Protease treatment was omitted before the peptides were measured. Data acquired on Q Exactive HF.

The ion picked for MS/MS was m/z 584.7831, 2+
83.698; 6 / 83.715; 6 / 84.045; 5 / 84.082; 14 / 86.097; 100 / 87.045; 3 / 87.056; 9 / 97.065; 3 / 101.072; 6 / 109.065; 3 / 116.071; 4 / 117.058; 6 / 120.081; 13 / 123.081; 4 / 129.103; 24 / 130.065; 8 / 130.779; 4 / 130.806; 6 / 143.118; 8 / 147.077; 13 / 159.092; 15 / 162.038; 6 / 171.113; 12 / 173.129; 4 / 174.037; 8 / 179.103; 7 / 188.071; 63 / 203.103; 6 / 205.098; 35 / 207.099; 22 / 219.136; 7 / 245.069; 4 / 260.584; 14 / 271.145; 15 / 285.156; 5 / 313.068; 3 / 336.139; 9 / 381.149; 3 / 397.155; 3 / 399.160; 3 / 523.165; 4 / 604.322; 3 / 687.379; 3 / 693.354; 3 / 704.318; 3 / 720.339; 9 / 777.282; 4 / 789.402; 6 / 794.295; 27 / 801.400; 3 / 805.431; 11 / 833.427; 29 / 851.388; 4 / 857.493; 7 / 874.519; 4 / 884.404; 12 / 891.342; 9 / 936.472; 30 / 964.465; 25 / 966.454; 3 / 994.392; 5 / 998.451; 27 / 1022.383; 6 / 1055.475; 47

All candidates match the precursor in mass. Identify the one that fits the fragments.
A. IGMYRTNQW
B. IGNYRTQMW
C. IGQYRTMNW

B, that is, IGNYRTQMW.

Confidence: 99%
Fragment annotation: imm. Q-NH3 = 84.045, imm. L/I = 86.097, imm. N = 87.056, imm. Q = 101.072, a(2) = 143.118, imm. W = 159.092, b(2) = 171.113, y(1) = 205.098, b(3) = 285.156, y(2) = 336.139, b(5) = 604.322, y(5)-NH3 = 704.318, a(7) = 805.431, b(7) = 833.427, y(6) = 884.404, a(8) = 936.472, b(8) = 964.465, y(7) = 998.451, y(8) = 1055.475